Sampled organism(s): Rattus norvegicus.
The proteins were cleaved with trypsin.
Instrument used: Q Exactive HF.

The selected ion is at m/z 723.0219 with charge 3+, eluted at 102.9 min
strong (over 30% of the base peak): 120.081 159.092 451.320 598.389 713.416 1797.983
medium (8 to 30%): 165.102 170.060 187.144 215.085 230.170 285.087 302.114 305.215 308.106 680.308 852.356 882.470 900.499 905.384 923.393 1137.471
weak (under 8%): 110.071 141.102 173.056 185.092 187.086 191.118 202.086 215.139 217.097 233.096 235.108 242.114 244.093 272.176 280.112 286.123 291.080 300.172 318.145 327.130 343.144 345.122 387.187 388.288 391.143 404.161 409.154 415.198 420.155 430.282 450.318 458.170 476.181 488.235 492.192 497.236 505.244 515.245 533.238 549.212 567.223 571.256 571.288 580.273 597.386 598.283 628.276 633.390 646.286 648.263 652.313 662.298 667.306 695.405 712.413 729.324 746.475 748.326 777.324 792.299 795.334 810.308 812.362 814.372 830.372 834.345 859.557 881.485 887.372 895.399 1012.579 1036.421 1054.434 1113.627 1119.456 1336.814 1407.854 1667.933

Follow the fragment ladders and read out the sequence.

The precursor ion at m/z 723.0219 carries charge 3+, so its neutral mass is 2166.044 Da.

y series, read from the C-terminus, beginning at water plus a proton (19.018):
y1 451.320: +432.302 = K(+304.21)
y2 598.389: +147.069 = F
y3 713.416: +115.027 = D
y5 1012.579: +299.163 = a mass that would fit L/I + W
y6 1113.627: +101.048 = T
From the last y ion to the whole peptide (MH+): 1053.42 = a stretch of undetermined residues

b-ion ladder, read starting at the N-terminus, from a single proton (1.007):
b2 308.106: +307.099 = a mass that would fit C(+57.02) + F
b3 409.154: +101.048 = T
b5 567.223: +158.069 = a mass that would fit A + S, or G + T
b6 680.308: +113.085 = L/I
b7 795.334: +115.026 = D
b8 852.356: +57.022 = G
b9 923.393: +71.037 = A
b10 1054.434: +131.041 = M

So far the sequence reads <307.099>T<158.069>LDGAMT<299.163>DFK[TMTpro], with masses in place of the unread parts. Each L may be isoleucine.

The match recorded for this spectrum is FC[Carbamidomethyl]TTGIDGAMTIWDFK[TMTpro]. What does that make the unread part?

- FC[Carbamidomethyl]: calculated 307.099, observed 307.099
- TG: calculated 158.069, observed 158.069
- IW: calculated 299.163, observed 299.163
Whole peptide: calculated 2166.045 Da, measured 2166.044.

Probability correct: 99%
Assignments: y1 = 451.320 | y2 = 598.389 | y3 = 713.416 | y5 = 1012.579 | y6 = 1113.627 | b2 = 308.106 | b3 = 409.154 | b5 = 567.223 | b6 = 680.308 | b7 = 795.334 | b8 = 852.356 | b9 = 923.393 | b10 = 1054.434 | y3-H2O = 695.405 | y4-H2O = 881.485 | y4-NH3 = 882.470 | b3-H2O = 391.143 | b4-H2O = 492.192 | b5-H2O = 549.212 | b6-H2O = 662.298 | b7-H2O = 777.324 | b8-H2O = 834.345 | b9-H2O = 905.384 | b10-H2O = 1036.421 | b11-H2O = 1137.471 | a2 = 280.112 | a6 = 652.313 | a9 = 895.399 | internal DG = 173.056 | internal TI-CO = 187.144 | internal MT-H2O = 215.085 | internal TI = 215.139 | internal MT = 233.096 | internal DGA = 244.093 | internal IW-CO = 272.176 | internal IW = 300.172 | internal WD = 302.114 | internal TGID = 387.187 | internal IWD = 415.198 | internal C[Carbamidomethyl]TTG = 420.155 | imm F = 120.081 | imm W = 159.092 | cleaved tag = 305.215